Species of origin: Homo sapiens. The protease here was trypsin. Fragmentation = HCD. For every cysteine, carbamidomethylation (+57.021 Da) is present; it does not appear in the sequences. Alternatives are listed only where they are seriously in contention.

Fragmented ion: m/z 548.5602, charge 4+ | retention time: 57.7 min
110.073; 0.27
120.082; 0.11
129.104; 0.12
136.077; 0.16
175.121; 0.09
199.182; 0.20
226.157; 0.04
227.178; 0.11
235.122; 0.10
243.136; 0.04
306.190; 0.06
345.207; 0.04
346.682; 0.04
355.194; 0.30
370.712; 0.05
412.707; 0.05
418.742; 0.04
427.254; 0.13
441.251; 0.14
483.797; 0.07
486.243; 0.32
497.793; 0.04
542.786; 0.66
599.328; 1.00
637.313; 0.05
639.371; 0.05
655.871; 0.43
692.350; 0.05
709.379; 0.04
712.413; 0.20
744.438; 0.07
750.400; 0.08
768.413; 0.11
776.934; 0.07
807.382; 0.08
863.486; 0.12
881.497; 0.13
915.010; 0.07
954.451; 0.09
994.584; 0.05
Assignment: HPKYLELILLFDQSRYR
Conf.: 99%
Theoretical neutral mass: 2190.1950 Da; Share of listed intensity explained: 91%; Backbone bonds with an ion: 11 of 16; Protein match: Disintegrin and metalloproteinase domain-containing protein 30 (ADAM30, Q9UKF2); Organism: Homo sapiens
Matched peaks:
599.328: y9^2+
542.786: y8^2+
655.871: y10^2+
486.243: y7^2+
355.194: y5^2+
110.073: Imm-H
199.182: int(LI-CO)
712.413: y11^2+
136.077: Imm-Y
441.251: b7^2+
881.497: b7
863.486: b7-H2O
227.178: int(LI)
120.082: Imm-F
768.413: b6
235.122: b2
954.451: y7-NH3
175.121: y1
750.400: b6-H2O
807.382: y6-NH3
915.010: y14^2+
776.934: y12^2+
744.438: int(PKYLEL)
412.707: y6^2+
639.371: b5
994.584: b8
692.350: y5-NH3
226.157: int(PK)
345.207: b3-H2O
346.682: y5-NH3^2+
709.379: y5
497.793: b8^2+
243.136: int(LE)